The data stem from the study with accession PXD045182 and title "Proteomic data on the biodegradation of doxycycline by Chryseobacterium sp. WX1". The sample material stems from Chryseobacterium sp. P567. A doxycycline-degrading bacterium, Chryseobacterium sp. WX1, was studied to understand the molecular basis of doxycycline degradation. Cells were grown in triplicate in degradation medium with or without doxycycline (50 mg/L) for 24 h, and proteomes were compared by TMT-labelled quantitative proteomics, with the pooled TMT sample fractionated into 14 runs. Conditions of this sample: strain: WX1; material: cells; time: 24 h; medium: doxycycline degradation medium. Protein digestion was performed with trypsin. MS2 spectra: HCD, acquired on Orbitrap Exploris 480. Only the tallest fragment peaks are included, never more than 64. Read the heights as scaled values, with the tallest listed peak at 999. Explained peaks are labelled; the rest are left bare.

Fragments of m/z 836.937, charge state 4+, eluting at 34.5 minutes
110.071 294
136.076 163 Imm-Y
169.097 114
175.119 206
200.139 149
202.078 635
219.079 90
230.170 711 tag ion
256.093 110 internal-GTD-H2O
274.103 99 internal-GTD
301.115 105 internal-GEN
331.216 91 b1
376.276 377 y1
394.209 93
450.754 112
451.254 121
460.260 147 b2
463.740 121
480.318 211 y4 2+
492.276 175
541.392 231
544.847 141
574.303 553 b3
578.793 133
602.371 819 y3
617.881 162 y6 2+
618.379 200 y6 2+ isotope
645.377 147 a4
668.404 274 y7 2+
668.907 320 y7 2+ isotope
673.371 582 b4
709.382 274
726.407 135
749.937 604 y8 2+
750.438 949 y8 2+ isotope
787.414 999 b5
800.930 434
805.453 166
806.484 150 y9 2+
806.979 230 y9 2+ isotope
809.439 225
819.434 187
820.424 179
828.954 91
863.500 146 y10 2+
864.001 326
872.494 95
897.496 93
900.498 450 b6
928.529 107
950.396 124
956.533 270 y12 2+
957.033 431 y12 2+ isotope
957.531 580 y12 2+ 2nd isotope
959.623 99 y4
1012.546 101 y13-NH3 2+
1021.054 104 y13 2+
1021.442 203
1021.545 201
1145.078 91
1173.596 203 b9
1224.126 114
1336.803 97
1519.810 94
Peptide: (tmt)-TENVNIGTDMEGENIYTFQK(tmt)PEK(tmt)
Conf.: high
Molecular formula: C138[13C]12H237N32[15N]3O48S | Calculated mass: 3343.7215 Da | From protein: RNA methyltransferase (EU348_22010, A0A411DTJ9) | Residues: 165-187 | Order not shown by the fragments: G7-D9, G12-E13, F18-Q19, P21-E22